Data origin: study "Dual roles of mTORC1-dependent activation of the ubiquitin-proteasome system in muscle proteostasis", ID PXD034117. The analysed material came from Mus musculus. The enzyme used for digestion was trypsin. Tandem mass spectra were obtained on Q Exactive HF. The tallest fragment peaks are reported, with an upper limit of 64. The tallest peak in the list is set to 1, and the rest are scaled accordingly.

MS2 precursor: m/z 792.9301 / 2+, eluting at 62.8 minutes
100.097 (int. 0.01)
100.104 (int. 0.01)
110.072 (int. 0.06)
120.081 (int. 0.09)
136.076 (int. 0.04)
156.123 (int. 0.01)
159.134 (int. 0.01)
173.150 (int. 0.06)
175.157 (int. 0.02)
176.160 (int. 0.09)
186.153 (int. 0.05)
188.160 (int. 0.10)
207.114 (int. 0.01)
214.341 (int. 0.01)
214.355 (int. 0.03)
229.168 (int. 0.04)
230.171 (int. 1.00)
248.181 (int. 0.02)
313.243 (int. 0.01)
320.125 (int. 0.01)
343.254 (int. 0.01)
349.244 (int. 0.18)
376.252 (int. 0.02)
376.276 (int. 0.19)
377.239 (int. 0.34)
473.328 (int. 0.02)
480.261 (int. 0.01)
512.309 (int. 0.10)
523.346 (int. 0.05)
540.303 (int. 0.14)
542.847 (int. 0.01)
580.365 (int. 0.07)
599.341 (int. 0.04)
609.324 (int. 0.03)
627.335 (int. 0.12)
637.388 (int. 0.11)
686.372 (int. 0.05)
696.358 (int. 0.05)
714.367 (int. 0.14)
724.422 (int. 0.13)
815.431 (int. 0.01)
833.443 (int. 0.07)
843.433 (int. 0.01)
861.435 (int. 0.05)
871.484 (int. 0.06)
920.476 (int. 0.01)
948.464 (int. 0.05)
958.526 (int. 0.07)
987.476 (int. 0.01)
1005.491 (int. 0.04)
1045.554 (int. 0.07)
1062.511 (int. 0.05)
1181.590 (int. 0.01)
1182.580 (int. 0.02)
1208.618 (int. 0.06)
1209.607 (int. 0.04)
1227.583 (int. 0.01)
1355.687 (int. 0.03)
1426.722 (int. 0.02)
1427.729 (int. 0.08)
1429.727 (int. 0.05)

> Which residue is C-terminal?
K = lysine.

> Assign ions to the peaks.
376.276: y1 +K(+229.16) | 523.346: y2 +F | 580.365: y3 +G | 637.388: y4 +G | 724.422: y5 +S | 871.484: y6 +F | 958.526: y7 +S | 1045.554: y8 +S | 1208.618: y9 +Y | 377.239: b1 +(+229.16)-F | 540.303: b2 +Y | 627.335: b3 +S | 714.367: b4 +S | 861.435: b5 +F | 948.464: b6 +S | 1005.491: b7 +G | 1062.511: b8 +G | 609.324: b3-H2O | 696.358: b4-H2O | 843.433: b5-H2O | 987.476: b7-H2O | 349.244: a1 | 512.309: a2 | 599.341: a3 | 686.372: a4 | 833.443: a5 | 920.476: a6 | 120.081: immonium F | 136.076: immonium Y | 230.171: intact tag

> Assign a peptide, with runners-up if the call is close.
- (+229.16)-FYSSFSGGFK(+229.16) | 99%

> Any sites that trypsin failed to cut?
No missed sites.